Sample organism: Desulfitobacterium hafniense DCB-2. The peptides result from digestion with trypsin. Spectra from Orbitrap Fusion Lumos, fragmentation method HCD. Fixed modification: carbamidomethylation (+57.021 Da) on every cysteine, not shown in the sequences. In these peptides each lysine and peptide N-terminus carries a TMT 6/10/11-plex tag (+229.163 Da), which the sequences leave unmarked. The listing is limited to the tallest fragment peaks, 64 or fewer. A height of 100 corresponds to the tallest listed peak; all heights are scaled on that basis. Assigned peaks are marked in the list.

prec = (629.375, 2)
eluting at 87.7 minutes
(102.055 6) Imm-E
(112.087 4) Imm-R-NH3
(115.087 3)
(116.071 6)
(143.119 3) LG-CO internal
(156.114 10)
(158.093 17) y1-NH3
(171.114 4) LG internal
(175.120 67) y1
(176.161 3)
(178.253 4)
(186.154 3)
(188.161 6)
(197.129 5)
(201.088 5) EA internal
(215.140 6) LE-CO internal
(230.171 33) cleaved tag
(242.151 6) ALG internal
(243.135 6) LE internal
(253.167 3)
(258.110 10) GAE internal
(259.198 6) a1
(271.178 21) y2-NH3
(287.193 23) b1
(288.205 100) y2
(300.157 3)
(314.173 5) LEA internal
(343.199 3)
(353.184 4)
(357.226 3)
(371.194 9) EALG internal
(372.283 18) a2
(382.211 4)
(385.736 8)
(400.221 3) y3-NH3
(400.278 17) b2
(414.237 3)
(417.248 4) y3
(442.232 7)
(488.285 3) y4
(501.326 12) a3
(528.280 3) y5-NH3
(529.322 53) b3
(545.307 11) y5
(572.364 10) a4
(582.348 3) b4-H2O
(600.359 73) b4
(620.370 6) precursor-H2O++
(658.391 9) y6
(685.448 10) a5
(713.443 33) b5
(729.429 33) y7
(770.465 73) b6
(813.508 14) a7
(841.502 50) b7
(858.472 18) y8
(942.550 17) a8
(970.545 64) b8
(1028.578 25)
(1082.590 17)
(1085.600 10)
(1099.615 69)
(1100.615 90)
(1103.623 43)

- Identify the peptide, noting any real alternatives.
  * GLEALGAEIR (99%)

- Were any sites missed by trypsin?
  None present.

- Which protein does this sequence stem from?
  UDP-N-acetylglucosamine 1-carboxyvinyltransferase (murA, B8FZ31), residues 129 to 138.

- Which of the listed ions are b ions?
  b1, b2, b3, b4, b5, b6, b7 and b8.

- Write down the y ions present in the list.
  y1, y2, y3, y4, y5, y6, y7 and y8.